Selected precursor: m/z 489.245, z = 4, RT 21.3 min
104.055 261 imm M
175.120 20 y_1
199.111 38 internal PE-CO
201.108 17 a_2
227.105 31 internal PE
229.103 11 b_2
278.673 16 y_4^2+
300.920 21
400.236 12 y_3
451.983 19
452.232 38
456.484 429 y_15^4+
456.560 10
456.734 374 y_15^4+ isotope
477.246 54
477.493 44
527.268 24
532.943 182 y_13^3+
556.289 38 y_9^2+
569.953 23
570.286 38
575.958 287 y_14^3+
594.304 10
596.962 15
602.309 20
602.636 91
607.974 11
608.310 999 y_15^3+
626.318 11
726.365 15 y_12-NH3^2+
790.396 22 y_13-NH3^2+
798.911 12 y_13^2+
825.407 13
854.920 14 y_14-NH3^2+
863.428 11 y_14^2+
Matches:
#1 MPEQNSRPQNSERPQR | firm
PTMs: none | Molecular formula: C77H128N30O28S | Calculated mass: 1952.9235 Da | Intensity explained: 86% | Precursor neutral mass: 1952.951 Da | Order not fixed by the main ion series: Q4-R7, P8-E12, P14-Q15

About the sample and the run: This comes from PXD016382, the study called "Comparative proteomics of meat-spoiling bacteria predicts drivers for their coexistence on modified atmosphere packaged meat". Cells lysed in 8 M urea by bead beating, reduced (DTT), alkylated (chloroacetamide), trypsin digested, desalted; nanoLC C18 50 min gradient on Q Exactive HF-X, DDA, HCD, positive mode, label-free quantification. Peptides were produced with trypsin as the protease. Data were collected with HCD fragmentation on Q Exactive HF-X.